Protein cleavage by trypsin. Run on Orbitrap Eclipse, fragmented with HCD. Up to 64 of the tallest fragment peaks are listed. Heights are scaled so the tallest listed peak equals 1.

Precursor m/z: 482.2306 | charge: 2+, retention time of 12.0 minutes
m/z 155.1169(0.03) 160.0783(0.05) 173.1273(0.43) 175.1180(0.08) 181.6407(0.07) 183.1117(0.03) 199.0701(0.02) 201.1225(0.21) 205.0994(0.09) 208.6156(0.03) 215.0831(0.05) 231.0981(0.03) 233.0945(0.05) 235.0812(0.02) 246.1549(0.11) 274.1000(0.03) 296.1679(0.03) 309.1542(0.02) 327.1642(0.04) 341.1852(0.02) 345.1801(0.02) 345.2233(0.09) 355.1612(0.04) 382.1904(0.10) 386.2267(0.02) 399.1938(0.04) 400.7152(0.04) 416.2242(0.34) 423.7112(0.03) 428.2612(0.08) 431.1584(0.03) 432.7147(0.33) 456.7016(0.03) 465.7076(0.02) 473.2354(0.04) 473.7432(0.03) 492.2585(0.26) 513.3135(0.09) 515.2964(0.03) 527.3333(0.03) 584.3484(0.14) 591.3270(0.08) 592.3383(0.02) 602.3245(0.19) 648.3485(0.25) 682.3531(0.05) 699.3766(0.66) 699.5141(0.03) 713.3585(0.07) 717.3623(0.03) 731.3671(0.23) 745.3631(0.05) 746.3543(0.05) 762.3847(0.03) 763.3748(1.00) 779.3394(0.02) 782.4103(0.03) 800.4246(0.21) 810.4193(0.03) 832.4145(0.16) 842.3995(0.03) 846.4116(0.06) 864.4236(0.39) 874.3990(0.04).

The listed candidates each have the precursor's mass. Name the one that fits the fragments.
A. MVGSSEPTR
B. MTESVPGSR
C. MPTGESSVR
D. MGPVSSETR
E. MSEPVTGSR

Option B. Matches among the b and y ions: 2 for A, 8 for B, 2 for C, 2 for D and 2 for E.

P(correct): 0.99
Fragment matches:
m/z 175.1180: y1
m/z 205.0994: a2
m/z 208.6156: y4 2+
m/z 215.0831: b2-H2O
m/z 233.0945: b2
m/z 399.1938: y4-NH3
m/z 416.2242: y4
m/z 431.1584: b4-H2O
m/z 515.2964: y5
m/z 602.3245: y6
m/z 713.3585: y7-H2O
m/z 731.3671: y7
m/z 832.4145: y8